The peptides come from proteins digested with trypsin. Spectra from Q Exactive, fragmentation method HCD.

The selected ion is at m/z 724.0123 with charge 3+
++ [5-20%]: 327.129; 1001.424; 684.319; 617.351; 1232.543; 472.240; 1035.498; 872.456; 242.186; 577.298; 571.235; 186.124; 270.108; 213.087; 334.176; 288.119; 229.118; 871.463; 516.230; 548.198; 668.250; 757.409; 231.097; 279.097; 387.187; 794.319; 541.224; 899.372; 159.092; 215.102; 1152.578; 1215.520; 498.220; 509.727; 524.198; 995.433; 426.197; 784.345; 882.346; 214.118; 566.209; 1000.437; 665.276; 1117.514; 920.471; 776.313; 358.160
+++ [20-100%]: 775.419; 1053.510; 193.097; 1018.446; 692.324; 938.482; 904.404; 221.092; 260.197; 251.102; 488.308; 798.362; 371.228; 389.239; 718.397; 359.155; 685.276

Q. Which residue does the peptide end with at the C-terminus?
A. K = lysine.

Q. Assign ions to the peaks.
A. 260.197 y2 +LK, 389.239 y3 +E, 488.308 y4 +V, 617.351 y5 +E, 718.397 y6 +T, 775.419 y7 +G, 938.482 y8 +Y, 1053.510 y9 +N[+0.9840], 1152.578 y10 +V, 221.092 b2 +GY, 334.176 b3 +I, 577.298 b5 +KD, 692.324 b6 +D, 904.404 b8 +PD, 1018.446 b9 +N, 509.727 b9^2+, 1117.514 b10 +V, 1232.543 b11 +N[+0.9840], 242.186 y2-H2O, 371.228 y3-H2O, 757.409 y7-H2O, 920.471 y8-H2O, 1035.498 y9-H2O, 1000.437 b9-H2O, 1001.424 b9-NH3, 1215.520 b11-NH3, 193.097 a2, 186.124 NV-CO internal, 213.087 DP internal, 214.118 NV internal, 215.102 VN[+0.9840] internal, 229.118 EV internal, 231.097 TE internal, 251.102 N[+0.9840]Y-CO internal, 270.108 GTE-H2O internal, 279.097 N[+0.9840]Y internal, 288.119 GTE internal, 327.129 PDN internal, 358.160 EVE internal, 359.155 KDD internal, 387.187 GTEV internal, 426.197 PDNV internal, 472.240 IKDD internal, 541.224 PDNVN[+0.9840] internal

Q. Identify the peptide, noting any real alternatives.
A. GYIKDDPDNVN[+0.9840]YGTEVELK [confident, 99%]

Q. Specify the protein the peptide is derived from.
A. Basic membrane protein family protein (COPRO5265_0859, B5Y8V0, Coprothermobacter proteolyticus), residues 68 to 86.

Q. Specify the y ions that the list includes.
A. y2, y3, y4, y5, y6, y7, y8, y9 and y10.

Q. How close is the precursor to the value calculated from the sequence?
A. From the calculated m/z, 724.0111, an error of +1.7 ppm follows.

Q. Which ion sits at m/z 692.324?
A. That's b6 at m/z 692.324, in other words the first 6 residues (GYIKDD), charge 1+.